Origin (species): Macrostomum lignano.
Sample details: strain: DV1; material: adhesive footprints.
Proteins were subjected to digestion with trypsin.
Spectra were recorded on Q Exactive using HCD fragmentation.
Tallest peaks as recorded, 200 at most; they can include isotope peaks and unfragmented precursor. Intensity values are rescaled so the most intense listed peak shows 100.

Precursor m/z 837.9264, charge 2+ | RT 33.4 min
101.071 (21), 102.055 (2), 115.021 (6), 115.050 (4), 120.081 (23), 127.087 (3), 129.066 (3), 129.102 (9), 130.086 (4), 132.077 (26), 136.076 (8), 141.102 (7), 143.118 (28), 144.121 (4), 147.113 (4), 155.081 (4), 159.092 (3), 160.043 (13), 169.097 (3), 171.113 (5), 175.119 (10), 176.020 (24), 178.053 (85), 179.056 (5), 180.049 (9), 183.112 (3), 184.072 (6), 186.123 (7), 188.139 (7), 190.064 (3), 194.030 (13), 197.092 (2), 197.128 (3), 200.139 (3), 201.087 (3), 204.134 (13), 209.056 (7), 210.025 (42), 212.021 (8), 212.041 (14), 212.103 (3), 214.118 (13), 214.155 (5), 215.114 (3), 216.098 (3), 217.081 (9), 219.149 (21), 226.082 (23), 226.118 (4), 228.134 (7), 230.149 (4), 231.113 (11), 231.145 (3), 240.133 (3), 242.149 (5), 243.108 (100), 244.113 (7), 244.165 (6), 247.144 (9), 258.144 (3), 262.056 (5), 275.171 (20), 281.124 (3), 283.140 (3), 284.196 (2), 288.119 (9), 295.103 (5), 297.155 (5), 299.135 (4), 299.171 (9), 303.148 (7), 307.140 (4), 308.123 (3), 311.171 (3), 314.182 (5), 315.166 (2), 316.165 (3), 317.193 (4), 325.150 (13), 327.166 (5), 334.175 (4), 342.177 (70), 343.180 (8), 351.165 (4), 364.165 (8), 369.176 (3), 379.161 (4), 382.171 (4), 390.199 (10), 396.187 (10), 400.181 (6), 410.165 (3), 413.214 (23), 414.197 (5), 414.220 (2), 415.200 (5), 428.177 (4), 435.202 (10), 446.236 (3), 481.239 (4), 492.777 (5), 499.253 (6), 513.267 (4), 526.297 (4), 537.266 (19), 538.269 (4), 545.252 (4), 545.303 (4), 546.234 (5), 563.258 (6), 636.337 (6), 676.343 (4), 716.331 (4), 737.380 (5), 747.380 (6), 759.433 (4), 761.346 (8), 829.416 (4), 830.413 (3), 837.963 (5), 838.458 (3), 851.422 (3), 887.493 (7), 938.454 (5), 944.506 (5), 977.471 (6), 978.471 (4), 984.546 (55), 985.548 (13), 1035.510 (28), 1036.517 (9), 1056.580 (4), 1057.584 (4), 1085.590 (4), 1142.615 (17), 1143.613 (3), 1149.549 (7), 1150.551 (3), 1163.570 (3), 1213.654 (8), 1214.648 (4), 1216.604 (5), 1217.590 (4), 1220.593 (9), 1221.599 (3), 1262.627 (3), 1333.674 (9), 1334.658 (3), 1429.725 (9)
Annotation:
* 204.13 = y1 +K[Carbamidomethyl]
* 275.17 = y2 +A
* 390.20 = y3 +D
* 537.27 = y4 +F
* 636.34 = y5 +V
* 851.42 = y7 +NT
* 1035.51 = y9 +PS
* 1149.55 = y10 +N
* 1262.63 = y11 +L
* 1333.67 = y12 +A
* 243.11 = b2 +NQ
* 342.18 = b3 +V
* 413.21 = b4 +A
* 526.30 = b5 +L
* 186.12 = y1-18
* 258.14 = y2-17
* 226.08 = b2-17
* 325.15 = b3-17
* 396.19 = b4-17
* 215.11 = a2
* 314.18 = a3
* 829.42 = p-17^2
* 281.12 = internal NPS-18
* 284.20 = internal VAL
* 297.16 = internal NTV-18
* 299.14 = internal NPS
* 299.17 = internal QVA
* 315.17 = internal NTV
* 400.18 = internal PSNT
* 499.25 = internal PSNTV
* 101.07 = imm(Q)
* 120.08 = imm(F)
* 244.11 = b2 isotope
* 343.18 = b3 isotope
* 414.22 = b4 isotope
* 538.27 = y4 isotope
* 1036.52 = y9 isotope
* 1150.55 = y10 isotope
Ranked matches: {"NQVALNPSNTVFDAK[Carbamidomethyl]": "65%", "another sequence or form": "35%"}